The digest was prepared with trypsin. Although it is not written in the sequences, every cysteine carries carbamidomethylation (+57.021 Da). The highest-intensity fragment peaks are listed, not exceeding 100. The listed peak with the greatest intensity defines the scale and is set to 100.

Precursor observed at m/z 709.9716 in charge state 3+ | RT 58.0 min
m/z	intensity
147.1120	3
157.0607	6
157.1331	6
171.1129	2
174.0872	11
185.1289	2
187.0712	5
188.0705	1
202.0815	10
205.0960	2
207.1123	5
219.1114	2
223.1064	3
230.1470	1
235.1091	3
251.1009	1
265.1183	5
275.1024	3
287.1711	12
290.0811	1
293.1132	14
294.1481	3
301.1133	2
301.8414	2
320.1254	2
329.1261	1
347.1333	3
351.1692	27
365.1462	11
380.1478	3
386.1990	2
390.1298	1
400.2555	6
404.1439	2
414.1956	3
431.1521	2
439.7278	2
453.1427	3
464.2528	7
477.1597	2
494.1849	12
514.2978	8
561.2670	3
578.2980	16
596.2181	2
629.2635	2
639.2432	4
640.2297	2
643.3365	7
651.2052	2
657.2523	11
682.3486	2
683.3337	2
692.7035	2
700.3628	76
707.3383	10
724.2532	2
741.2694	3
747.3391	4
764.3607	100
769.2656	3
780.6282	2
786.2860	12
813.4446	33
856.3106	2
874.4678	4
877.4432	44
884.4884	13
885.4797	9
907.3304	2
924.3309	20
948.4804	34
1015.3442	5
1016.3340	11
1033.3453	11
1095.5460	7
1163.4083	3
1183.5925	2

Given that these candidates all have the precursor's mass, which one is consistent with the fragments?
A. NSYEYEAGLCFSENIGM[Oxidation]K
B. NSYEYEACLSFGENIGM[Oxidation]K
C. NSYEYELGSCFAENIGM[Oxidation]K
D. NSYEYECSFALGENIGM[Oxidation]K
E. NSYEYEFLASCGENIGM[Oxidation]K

Answer: D
Match counts for b and y ions: 11 for A, 12 for B, 11 for C, 16 for D and 12 for E.

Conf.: confident
Ion assignments: y1 147.1120, AL-CO internal 157.1331, LG internal 171.1129, a2 174.0872, AL internal 185.1289, GE internal 187.0712, b2 202.0815, SF-CO internal 207.1123, FA internal 219.1114, SY-CO internal 223.1064, SF internal 235.1091, SY internal 251.1009, YE-CO internal 265.1183, YE-H2O internal 275.1024, y3-CH4SO 287.1711, EC internal 290.0811, YE internal 293.1132, y2 294.1481, GEN internal 301.1133, b3-H2O 347.1333, y3 351.1692, b3 365.1462, SYE internal 380.1478, y4-CH4SO 400.2555, LGEN internal 414.1956, YEC internal 453.1427, y4 464.2528, b4-NH3 477.1597, b4 494.1849, y5-CH4SO 514.2978, y5-NH3 561.2670, y5 578.2980, b5-H2O 639.2432, b5-NH3 640.2297, y6-CH4SO 643.3365, b5 657.2523, y7-CH4SO 700.3628, y6 707.3383, y7-NH3 747.3391, y7 764.3607, b6-NH3 769.2656, b6 786.2860, y8-CH4SO 813.4446, y8 877.4432, y9-CH4SO 884.4884, y9 948.4804, b8-H2O 1015.3442, b8-NH3 1016.3340, b8 1033.3453, y10 1095.5460, b9-NH3 1163.4083